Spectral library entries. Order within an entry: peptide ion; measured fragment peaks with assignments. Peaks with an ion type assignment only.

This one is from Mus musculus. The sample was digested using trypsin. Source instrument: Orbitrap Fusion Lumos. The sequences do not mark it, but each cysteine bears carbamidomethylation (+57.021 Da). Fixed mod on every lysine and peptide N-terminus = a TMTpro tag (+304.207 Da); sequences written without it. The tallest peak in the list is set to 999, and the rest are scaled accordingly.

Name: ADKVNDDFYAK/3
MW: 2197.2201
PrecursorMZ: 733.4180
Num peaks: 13
136.076 286 Y immonium
305.215 689 tag ion
376.254 232 b1+
451.323 999 y1+
491.281 504 b2+
522.358 479 y2+
626.370 190 b6++
683.884 462 b7++
685.423 297 y3+
832.490 374 y4+
947.525 365 y5+
1062.534 143 y6+
1176.586 170 y7+
Probability correct: 99%

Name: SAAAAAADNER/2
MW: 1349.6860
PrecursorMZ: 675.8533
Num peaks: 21
158.093 113 y1-NH3+
175.120 568 y1+
214.120 65 internal-AAA
305.216 482 tag ion
392.249 138 b1+
401.179 175 y3-NH3+
418.206 999 y3+
463.288 114 b2+
516.208 81 y4-NH3+
533.235 76 y4+
534.322 169 b3+
604.268 70 y5+
605.360 333 b4+
658.395 139 b5-H2O+
746.349 98 y7+
747.437 158 b6+
817.386 127 y8+
888.416 107 y9+
933.502 120 b8+
959.457 115 y10+
1176.571 95 b10+
Probability correct: 99%

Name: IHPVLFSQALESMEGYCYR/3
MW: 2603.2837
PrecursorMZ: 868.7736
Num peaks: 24
110.071 333 H immonium
120.081 242 F immonium
136.076 329 Y immonium
169.135 273 internal-PV-CO
175.120 147 y1+
197.129 117 internal-PV
278.184 231 b2++
305.216 163 tag ion
326.713 126 b3++
376.244 572 b4++
390.305 101 a1+
418.302 523 b1+
432.788 302 b5++
506.324 122 b6++
527.368 102 a2+
540.836 134 b7-H2O++
555.360 999 b2+
605.366 106 b8-NH3++
718.301 198 y5+
751.483 107 b4+
847.357 98 y6+
1065.415 194 y8+
1194.477 178 y9+
1307.543 102 y10+
Probability correct: 99%